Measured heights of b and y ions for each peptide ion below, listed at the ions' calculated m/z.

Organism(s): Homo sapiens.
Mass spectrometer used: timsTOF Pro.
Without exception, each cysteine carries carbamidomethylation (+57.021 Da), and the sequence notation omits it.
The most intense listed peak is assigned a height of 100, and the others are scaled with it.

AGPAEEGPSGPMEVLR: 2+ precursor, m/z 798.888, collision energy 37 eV
-----
#1 555.2409  68 "b6"
#2 801.4287  73 "y7"
#3 985.5135  86 "y9"
#4 1042.5350  87 "y10"
#5 1171.5776  100 "y11"
-----

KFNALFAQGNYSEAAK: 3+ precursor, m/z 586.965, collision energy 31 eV
-----
#1 218.1499  10 "y2"
#2 276.1707  15 "b2"
#3 287.6710  18 "b5++"
#4 289.1870  12 "y3"
#5 361.2052  1 "b6++"
#6 390.2136  13 "b3"
#7 391.6876  14 "y7++"
#8 418.2296  28 "y4"
#9 461.2507  30 "b4"
#10 489.2638  17 "b9++"
#11 505.2617  40 "y5"
#12 574.3348  87 "b5"
#13 593.2804  17 "y11++"
#14 627.8170  9 "b11++"
#15 668.3250  20 "y6"
#16 671.3329  11 "b12++"
#17 685.3409  6 "y13++"
#18 721.4032  91 "b6"
#19 771.3728  13 "b14++"
#20 782.3679  42 "y7"
#21 792.4403  40 "b7"
#22 839.3893  100 "y8"
#23 920.4988  8 "b8"
#24 967.4479  20 "y9"
#25 977.5203  8 "b9"
#26 1038.4851  13 "y10"
#27 1091.5632  14 "b10"
#28 1185.5535  11 "y11"
-----

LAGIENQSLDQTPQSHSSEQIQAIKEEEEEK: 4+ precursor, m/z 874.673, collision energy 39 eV
-----
#1 405.1980  100 "y3"
#2 484.2766  48 "b5"
#3 616.8039  60 "y10++"
#4 663.2832  63 "y5"
#5 726.3781  33 "b7"
#6 792.3257  42 "y6"
#7 813.4101  45 "b8"
#8 860.4185  76 "b16++"
#9 888.9285  75 "y15++"
#10 920.4207  40 "y7"
#11 957.4580  42 "y16++"
#12 1000.9740  73 "y17++"
#13 1033.5048  40 "y8"
#14 1041.5211  36 "b10"
#15 1104.5419  6 "y9"
#16 1113.5297  67 "y19++"
#17 1132.5431  42 "b21++"
#18 1164.0535  50 "y20++"
#19 1169.5797  39 "b11"
#20 1342.1383  55 "y23++"
#21 1385.6543  53 "y24++"
-----

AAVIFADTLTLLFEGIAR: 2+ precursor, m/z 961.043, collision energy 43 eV
-----
#1 502.3024  55 "b5"
#2 545.3042  57 "y5"
#3 573.3395  94 "b6"
#4 688.3665  61 "b7"
#5 692.3726  82 "y6"
#6 789.4141  38 "b8"
#7 805.4567  45 "y7"
#8 918.5407  51 "y8"
#9 1003.5459  56 "b10"
#10 1019.5884  100 "y9"
#11 1132.6725  23 "y10"
#12 1229.7140  37 "b12"
#13 1348.7471  25 "y12"
#14 1419.7842  62 "y13"
-----

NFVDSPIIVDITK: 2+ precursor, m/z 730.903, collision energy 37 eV
-----
#1 262.1186  58 "b2"
#2 361.1870  77 "b3"
#3 361.2445  44 "y3"
#4 476.2140  61 "b4"
#5 476.2715  37 "y4"
#6 563.2460  57 "b5"
#7 575.3399  33 "y5"
#8 660.2988  49 "b6"
#9 688.4240  39 "y6"
#10 773.3828  32 "b7"
#11 801.5081  28 "y7"
#12 898.5608  100 "y8"
#13 985.5928  45 "y9"
#14 1100.6198  43 "y10"
#15 1199.6882  48 "y11"
-----

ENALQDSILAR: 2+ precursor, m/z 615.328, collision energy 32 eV
-----
#1 315.1299  77 "b3"
#2 559.3562  87 "y5"
#3 674.3832  46 "y6"
#4 758.3315  71 "b7"
#5 802.4418  58 "y7"
#6 915.5258  87 "y8"
#7 986.5629  100 "y9"
-----

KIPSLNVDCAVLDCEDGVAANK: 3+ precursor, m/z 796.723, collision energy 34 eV
-----
#1 242.1863  25 "b2"
#2 403.2299  72 "y4"
#3 482.2137  78 "y9++"
#4 502.2984  48 "y5"
#5 539.7271  70 "y10++"
#6 549.7842  64 "b10++"
#7 559.3198  44 "y6"
#8 596.2692  67 "y11++"
#9 599.3184  80 "b11++"
#10 645.8033  85 "y12++"
#11 653.3981  54 "b6"
#12 655.8605  65 "b12++"
#13 674.3468  61 "y7"
#14 752.4665  54 "b7"
#15 803.3893  62 "y8"
#16 963.4200  45 "y9"
#17 993.4690  65 "b18++"
#18 1025.4645  88 "y19++"
#19 1027.5240  48 "b9"
#20 1028.9875  58 "b19++"
#21 1073.9908  64 "y20++"
#22 1078.4470  10 "y10"
#23 1098.5612  50 "b10"
#24 1191.5310  62 "y11"
#25 1197.6296  100 "b11"
#26 1290.5995  50 "y12"
#27 1310.7137  60 "b12"
#28 1521.6672  53 "y14"
-----